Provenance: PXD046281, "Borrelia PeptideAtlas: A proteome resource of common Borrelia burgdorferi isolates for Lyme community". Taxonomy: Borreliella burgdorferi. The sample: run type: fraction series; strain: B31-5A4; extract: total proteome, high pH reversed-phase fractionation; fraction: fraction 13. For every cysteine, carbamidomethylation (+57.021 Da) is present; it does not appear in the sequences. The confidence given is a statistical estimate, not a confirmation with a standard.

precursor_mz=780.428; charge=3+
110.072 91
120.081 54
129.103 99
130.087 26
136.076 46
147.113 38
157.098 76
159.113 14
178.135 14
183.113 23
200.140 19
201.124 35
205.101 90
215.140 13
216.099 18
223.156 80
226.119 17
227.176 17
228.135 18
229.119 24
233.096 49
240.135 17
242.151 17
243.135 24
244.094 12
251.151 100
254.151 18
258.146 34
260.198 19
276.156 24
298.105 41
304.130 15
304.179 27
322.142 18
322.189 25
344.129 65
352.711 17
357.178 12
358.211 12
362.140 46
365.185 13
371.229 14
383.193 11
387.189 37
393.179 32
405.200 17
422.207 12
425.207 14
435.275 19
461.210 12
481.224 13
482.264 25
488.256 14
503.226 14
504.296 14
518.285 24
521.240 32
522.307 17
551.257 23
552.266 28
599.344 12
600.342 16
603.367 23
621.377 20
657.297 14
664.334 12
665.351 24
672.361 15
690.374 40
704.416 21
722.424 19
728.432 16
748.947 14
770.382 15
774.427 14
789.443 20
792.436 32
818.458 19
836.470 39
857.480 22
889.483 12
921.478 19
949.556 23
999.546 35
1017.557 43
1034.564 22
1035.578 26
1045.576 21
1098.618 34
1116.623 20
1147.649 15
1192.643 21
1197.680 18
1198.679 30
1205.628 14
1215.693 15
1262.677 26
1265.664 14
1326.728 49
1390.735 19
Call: HLALSVTNLQDLLEKLEM[+15.9949]QK
Confidence: very high
Modifications: oxidation on M18
Precursor neutral mass: 2338.262 Da
Matched peaks: 147.113 = y1 +K, 422.207 = y3 +M[+15.9949]Q, 551.257 = y4 +E, 664.334 = y5 +L, 792.436 = y6 +K, 921.478 = y7 +E, 1034.564 = y8 +L, 1147.649 = y9 +L, 1262.677 = y10 +D, 1390.735 = y11 +Q, 251.151 = b2 +HL, 322.189 = b3 +A, 435.275 = b4 +L, 522.307 = b5 +S, 621.377 = b6 +V, 722.424 = b7 +T, 836.470 = b8 +N, 949.556 = b9 +L, 1192.643 = b11 +QD, 774.427 = b14++ +LLE, 129.103 = y1-H2O, 130.087 = y1-NH3, 258.146 = y2-NH3, 358.211 = y3-CH4SO, 600.342 = y5-CH4SO, 728.432 = y6-CH4SO, 857.480 = y7-CH4SO, 1198.679 = y10-CH4SO, 1326.728 = y11-CH4SO, 304.179 = b3-H2O, 504.296 = b5-H2O, 603.367 = b6-H2O, 704.416 = b7-H2O, 352.711 = b7-H2O++, 818.458 = b8-H2O, 223.156 = a2, 357.178 = int(LQD), 371.229 = int(LEK), 110.072 = immonium H, 1035.578 = y8 M+1